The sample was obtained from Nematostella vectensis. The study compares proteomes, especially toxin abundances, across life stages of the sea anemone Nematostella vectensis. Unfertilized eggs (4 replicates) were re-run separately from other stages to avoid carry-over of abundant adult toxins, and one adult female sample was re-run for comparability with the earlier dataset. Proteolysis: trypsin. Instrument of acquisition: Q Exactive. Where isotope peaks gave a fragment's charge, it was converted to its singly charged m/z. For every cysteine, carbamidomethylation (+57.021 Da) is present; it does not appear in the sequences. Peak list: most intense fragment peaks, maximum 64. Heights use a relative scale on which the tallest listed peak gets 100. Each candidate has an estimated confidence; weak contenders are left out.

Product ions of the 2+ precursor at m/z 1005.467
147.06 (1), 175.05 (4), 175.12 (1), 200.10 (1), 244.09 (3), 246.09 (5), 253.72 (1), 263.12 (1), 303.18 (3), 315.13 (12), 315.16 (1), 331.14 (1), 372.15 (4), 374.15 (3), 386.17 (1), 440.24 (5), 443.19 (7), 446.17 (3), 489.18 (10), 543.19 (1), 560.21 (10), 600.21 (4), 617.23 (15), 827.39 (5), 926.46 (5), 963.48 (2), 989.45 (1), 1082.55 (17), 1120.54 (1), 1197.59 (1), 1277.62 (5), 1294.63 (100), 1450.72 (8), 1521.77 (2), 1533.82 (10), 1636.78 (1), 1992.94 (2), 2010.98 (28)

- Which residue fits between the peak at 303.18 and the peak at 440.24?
  Difference 137.06, in line with histidine (H) (residue mass 137.06).

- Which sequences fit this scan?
  [+43.0058]-MAQDAGVPDGVVNCIHGAR
ID confidence: high

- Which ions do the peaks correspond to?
  147.06 a1
175.05 b1
175.12 y1
200.10 internal AQ
244.09 internal QD
246.09 b2
303.18 y3
315.13 internal AQD
372.15 internal QDAG
374.15 b3
386.17 internal AQDA
440.24 y4
489.18 b4
543.19 b5-NH3
560.21 b5
600.21 b6-NH3
617.23 b6
827.39 y7
926.46 y8
1082.55 y10
1197.59 y11
1277.62 y12-NH3
1294.63 y12
1450.72 y14
1521.77 y15
1636.78 y16

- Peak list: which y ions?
  y1, y3, y4, y7, y8, y10, y11, y12, y14, y15 and y16.

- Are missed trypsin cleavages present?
  No missed sites.

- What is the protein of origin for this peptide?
  methylmalonate-semialdehyde dehydrogenase (CoA acylating) (NEMVEDRAFT_v1g177644, A7RGP1), residues 220 to 238.

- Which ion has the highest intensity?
  m/z 1294.63 corresponds to y12, i.e. the last 12 residues (PDGVVNCIHGAR), charge 1+.